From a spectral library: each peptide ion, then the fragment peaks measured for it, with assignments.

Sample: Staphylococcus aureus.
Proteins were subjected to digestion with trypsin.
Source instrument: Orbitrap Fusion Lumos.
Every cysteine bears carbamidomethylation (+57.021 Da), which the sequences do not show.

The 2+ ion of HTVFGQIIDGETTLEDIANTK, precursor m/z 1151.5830
110.071 39 Imm-H
147.113 16 y1+
239.114 100 b2+
248.160 25 y2+
276.144 28
294.154 21
302.162 20
333.154 16 internal FGQ
338.182 53 b3+
345.176 22 y3-NH3+
362.203 48 y3+
433.240 76 y4+
446.237 13 internal FGQI
457.255 17 a4+
485.252 26 b4+
524.259 16 b5-H2O+
546.323 43 y5+
559.305 16
661.352 29 y6+
670.332 58 b6+
691.349 16 b13-H2O++
755.415 22 a7+
783.414 75 b7+
790.388 22 y7+
852.761 22
896.499 47 b8+
1011.519 40 b9+
1143.094 27
1197.596 26 b11+
1280.641 21 b12-H2O+
1291.637 95 y12+
1299.569 20
1381.680 30 b13-H2O+
1406.656 58 y13+
1407.678 38
1519.736 85 y14+
1632.845 51 y15+
1756.843 41 b16+
1758.845 27
1817.901 32 y17+
Match probability: 0.99

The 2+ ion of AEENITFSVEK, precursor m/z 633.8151
129.102 4 y1-H2O+
147.112 6 y1+
155.081 8
173.091 46 a2+
173.128 55
185.164 13
201.086 37 b2+
201.122 51
213.159 8
226.081 5 internal EN-H2O
235.144 4
244.092 9 internal EN
258.144 11 y2-H2O+
263.138 5
275.170 5
276.155 11 y2+
314.206 31
330.128 6 b3+
355.123 5
375.223 6 y3+
417.212 6
444.170 5 b4+
462.255 29 y4+
491.247 9
529.257 5 a5+
557.259 6 b5+
592.292 35 y5-NH3+
609.323 34 y5+
691.360 24
692.354 10 y6-H2O+
710.371 95 y6+
751.432 19
823.453 19 y7+
836.413 5
854.425 96
937.495 40 y8+
953.493 62
1048.532 18 y9-H2O+
1066.559 100
1206.558 6
Match probability: 0.99